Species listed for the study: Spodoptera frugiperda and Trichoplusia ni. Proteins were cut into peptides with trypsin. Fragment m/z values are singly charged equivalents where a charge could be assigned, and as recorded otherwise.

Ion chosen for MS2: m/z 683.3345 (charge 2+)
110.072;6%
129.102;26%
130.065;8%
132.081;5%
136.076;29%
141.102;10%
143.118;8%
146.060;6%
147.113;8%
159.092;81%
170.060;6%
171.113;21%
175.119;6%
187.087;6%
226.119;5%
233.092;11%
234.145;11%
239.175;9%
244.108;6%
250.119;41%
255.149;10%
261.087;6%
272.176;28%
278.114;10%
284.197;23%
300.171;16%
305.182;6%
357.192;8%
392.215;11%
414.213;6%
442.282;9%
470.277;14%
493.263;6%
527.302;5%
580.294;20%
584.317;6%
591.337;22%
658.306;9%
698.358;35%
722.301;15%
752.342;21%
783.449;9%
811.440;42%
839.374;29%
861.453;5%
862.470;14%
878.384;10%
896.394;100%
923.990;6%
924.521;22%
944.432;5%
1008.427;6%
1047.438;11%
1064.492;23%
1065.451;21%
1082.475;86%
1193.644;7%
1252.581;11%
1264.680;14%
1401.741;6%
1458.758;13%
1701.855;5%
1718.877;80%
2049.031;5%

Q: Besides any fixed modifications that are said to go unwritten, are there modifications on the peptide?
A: Negative.

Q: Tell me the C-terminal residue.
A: Lysine, i.e. K.

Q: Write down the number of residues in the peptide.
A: The peptide is 14 residues long.

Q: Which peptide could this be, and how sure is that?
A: IGIWGSGDSTSASK (confident)

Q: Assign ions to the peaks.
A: y1-H2O 129.102 | a2 143.118 | y1 147.113 | imm W 159.092 | b2 171.113 | y2 234.145 | int WG 244.108 | int IW-CO 272.176 | b3 284.197 | int IW 300.171 | y3 305.182 | int GIW 357.192 | y4 392.215 | int GIWG 414.213 | a4 442.282 | b4 470.277 | y5 493.263 | b5 527.302 | y6 580.294 | y8 752.342 | y9 839.374 | y10-H2O 878.384 | y10 896.394 | y11-NH3 1065.451 | y11 1082.475 | y13 1252.581